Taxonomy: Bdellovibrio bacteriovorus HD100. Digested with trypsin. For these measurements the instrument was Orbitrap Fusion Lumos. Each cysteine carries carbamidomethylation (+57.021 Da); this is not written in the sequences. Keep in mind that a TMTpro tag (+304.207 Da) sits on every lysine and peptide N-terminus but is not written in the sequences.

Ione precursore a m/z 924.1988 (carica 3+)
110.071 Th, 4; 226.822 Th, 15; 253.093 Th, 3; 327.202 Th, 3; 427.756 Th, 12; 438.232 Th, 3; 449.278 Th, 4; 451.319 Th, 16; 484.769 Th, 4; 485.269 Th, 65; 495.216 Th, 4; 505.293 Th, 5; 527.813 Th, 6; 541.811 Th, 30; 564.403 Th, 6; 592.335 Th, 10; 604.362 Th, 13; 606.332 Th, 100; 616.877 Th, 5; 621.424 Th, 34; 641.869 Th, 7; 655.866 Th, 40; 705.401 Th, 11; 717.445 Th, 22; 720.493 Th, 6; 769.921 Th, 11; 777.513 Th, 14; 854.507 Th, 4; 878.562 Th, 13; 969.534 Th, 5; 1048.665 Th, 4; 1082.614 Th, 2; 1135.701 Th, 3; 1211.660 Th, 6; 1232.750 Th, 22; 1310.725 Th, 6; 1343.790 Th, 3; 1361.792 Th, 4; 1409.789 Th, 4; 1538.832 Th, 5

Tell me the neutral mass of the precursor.
The m/z less the proton mass (1.00728), all multiplied by 3, is 2769.575 Da.

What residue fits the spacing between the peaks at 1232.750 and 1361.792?
The distance between the peaks is 129.042, which fits the residue mass of glutamate (E), 129.043.

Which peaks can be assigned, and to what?
H immonium 110.07
int. HD 253.09
int. GVGL 327.20
b5 2+ 427.76
y1 451.32
b6 2+ 485.27
int. HDLE 495.22
b2 505.29
b7 2+ 541.81
y2 564.40
b3 604.36
b8 2+ 606.33
y10 2+ 616.88
y3 621.42
b9 2+ 655.87
b10 2+ 705.40
b4 717.45
y4 720.49
b11 2+ 769.92
y5 777.51
b5 854.51
y6 878.56
b6 969.53
y8 1048.67
b7 1082.61
y9 1135.70
b8 1211.66
y10 1232.75
b9 1310.73
y11-H2O 1343.79
y11 1361.79
b10 1409.79
b11 1538.83

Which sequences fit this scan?
EAVLHDLEVVEPSGLTGVGLK
ID confidence: 99%